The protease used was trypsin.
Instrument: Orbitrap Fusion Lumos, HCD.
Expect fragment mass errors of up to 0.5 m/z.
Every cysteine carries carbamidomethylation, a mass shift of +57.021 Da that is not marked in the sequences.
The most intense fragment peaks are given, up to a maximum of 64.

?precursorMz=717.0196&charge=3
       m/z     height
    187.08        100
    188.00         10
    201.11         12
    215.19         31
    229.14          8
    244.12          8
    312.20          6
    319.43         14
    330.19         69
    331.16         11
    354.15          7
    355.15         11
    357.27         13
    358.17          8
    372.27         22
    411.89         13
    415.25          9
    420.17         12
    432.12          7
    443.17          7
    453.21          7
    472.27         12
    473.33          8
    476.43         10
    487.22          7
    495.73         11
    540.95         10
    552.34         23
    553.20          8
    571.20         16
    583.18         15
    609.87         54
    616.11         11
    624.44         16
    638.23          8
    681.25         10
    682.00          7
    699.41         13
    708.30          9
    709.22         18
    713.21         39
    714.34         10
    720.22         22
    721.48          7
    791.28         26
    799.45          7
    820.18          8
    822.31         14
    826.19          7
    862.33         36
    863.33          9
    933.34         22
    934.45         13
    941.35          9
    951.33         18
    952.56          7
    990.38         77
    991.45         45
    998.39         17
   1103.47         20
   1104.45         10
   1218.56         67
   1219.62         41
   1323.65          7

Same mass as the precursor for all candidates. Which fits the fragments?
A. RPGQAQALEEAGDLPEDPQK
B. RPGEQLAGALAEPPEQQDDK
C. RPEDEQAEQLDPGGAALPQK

Answer: A

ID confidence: 99%
Peak labels: y3^2 (187.08) | y6 (713.21) | b9-18 (933.34) | b9 (951.33) | b7 (709.22) | y9 (998.39) | b8 (822.31) | y6^2 (357.27) | b8^2 (411.89) | b9-18 iso1 (934.45) | y5 (616.11) | b7^2 or y3-17 (355.15) | b9^2 (476.43) | y6 iso1 (714.34) | a7 (681.25) | b10^2 (540.95) | y8 (941.35) | b6 (638.23) | y4^2 (244.12) | y15^2 (820.18) | b13 (1323.65) | y7 (826.19) | y3-18 (354.15) | y4 (487.22)